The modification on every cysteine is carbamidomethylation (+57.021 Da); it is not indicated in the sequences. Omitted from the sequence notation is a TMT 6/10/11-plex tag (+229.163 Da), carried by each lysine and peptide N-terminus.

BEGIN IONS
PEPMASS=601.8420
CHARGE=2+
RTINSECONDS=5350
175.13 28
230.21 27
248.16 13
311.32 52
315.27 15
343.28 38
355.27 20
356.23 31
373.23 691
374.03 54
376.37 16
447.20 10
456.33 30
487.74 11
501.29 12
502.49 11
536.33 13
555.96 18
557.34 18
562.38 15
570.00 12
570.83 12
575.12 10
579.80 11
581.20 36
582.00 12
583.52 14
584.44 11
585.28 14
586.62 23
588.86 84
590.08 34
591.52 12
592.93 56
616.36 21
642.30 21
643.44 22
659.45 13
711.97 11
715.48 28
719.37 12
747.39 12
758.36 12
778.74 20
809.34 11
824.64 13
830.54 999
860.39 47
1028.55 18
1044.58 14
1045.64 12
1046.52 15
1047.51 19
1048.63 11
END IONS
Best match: ILCVDPTR
P(correct): 0.99
Modified residues: only the fixed ones; Error: +0.2 ppm; Source protein: non-specific serine/threonine protein kinase (PAPYR_10385, A0ABQ8UBR8); Location: 270-277; Residues the ladder does not order: P6-T7
Marked peaks: 175.13 is y1; 343.28 is b1; 355.27 is y3-H2O; 356.23 is y3-NH3; 373.23 is y3; 374.03 is y3 13C; 456.33 is b2; 592.93 is p-H2O^2; 616.36 is b3; 715.48 is b4; 830.54 is b5; 860.39 is y7

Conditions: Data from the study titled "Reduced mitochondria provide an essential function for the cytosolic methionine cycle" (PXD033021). Derived from Paratrimastix pyriformis. Conditions of this sample: material: cells; tmt channels: differential centrifugation subcellular fractions (LOPIT). The protease used was trypsin. Instrument: Orbitrap Fusion, CID. Fragment m/z values are accurate only to about 0.5.